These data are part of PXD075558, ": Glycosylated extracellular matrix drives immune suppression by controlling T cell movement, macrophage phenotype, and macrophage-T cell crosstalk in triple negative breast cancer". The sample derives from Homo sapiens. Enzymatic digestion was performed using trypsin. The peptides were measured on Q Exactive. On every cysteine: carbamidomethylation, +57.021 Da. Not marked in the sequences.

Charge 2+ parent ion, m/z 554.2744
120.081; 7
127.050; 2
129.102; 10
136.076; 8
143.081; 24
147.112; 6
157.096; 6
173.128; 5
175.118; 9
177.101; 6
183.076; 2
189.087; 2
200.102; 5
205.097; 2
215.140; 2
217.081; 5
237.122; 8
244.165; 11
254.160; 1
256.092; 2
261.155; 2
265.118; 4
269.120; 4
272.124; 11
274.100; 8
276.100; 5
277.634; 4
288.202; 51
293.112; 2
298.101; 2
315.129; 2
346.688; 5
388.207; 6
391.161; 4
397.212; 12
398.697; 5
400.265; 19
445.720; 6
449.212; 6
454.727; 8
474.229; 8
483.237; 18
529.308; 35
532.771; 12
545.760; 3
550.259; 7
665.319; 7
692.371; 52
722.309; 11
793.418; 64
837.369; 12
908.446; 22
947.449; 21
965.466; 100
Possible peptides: {"(+43.01)-VGDTYERPK": "likely, 70%", "another sequence or form": "long shot, 30%"}
Annotated peaks:
129.102	y1-H2O
136.076	imm Y
143.081	b1
147.112	y1
189.087	int. DT-CO
200.102	b2
217.081	int. DT
237.122	int. TY-CO
244.165	y2
254.160	int. RP
256.092	int. GDT-H2O
265.118	int. TY
274.100	int. GDT
293.112	int. YE
315.129	b3
346.688	y5 2+
388.207	y6-H2O 2+
397.212	y6 2+
400.265	y3
445.720	y7-H2O 2+
449.212	int. YER
454.727	y7 2+
474.229	y8-H2O 2+
483.237	y8 2+
529.308	y4
545.760	p-NH3 2+
550.259	int. TYER
692.371	y5
793.418	y6
908.446	y7
947.449	y8-H2O
965.466	y8